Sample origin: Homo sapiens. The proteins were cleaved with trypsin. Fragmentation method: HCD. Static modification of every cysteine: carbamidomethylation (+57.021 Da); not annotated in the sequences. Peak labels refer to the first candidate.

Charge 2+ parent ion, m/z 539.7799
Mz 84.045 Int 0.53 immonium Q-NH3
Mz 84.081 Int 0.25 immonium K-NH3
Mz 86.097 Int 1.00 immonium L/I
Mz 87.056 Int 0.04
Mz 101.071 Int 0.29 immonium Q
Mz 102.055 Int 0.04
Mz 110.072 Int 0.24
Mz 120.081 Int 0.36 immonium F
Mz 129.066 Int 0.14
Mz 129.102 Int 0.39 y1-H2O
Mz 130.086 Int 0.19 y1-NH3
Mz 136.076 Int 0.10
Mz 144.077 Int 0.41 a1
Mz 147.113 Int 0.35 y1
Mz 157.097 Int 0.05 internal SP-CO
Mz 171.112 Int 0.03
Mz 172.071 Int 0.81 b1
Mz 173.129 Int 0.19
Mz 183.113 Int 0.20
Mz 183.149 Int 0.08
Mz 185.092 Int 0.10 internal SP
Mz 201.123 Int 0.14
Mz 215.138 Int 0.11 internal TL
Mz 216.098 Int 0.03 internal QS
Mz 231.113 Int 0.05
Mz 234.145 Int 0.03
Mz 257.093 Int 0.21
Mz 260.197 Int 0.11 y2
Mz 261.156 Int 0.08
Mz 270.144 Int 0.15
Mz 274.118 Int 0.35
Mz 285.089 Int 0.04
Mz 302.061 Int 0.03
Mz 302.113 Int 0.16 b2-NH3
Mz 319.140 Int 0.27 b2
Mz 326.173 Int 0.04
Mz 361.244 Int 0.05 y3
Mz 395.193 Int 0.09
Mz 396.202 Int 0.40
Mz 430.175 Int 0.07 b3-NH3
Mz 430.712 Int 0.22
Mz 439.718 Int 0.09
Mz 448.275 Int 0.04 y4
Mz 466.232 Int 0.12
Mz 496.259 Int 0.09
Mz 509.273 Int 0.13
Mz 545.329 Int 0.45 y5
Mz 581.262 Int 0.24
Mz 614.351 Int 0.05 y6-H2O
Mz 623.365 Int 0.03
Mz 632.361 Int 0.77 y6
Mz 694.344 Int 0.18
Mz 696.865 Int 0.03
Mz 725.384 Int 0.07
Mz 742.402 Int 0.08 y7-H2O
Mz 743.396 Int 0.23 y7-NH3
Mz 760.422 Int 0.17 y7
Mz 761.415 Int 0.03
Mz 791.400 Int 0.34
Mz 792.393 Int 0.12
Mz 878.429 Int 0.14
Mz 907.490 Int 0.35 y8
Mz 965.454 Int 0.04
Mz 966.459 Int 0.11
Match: (carb)-QFQSPSTLK
P(correct): 99%
Modifications: carbamylation on the N-terminus | Formula: C47H75N13O16 | Cleavages seen: 8 of 8 | Protein's organism: Homo sapiens | Residues whose order the peaks leave open: none